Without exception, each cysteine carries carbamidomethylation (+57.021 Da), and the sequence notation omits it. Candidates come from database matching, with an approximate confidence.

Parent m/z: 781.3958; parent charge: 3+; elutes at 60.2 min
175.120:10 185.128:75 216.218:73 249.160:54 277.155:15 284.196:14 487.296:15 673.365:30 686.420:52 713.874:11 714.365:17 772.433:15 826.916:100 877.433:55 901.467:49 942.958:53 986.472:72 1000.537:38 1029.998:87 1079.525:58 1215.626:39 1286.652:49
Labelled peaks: 175.120: y1; 185.128: b2; 284.196: b3; 686.420: y6; 713.874: y12++; 826.916: y14++; 877.433: y15++; 942.958: y16++; 986.472: y17++; 1029.998: y18++; 1079.525: y19++
Top candidate: AIVSSMTPEERENPDLLTPSR
Confidence: strong
Theoretical neutral mass: 2341.1584 Da | Precursor mass error: +3.1 ppm | Matched intensity: 60% | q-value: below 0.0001 | From protein: Signal recognition particle protein (ffh, Q54431) | Organism: Streptococcus mutans | Neutral mass: 2341.166 Da | Stretches of unproven order: A1-I2, P8-E9, E10-D15, L16-S20
Probable second peptide in the scan: YIASQVEVADAGALR, charge 2, m/z 781.91; its peaks: 277.155: b2; 487.296: y5; 673.365: y7; 772.433: y8; 901.467: y9; 1000.537: y10; 1215.626: y12

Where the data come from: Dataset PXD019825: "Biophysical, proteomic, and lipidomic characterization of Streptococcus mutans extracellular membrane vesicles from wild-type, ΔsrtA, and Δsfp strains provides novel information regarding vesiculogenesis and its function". The sample is from Streptococcus mutans serotype C. Sample conditions: material: cytoplasmic membrane; medium: Terleckyj defined medium; genotype: sfp deletion. The enzyme used for digestion was trypsin. Spectrometer: Q Exactive HF.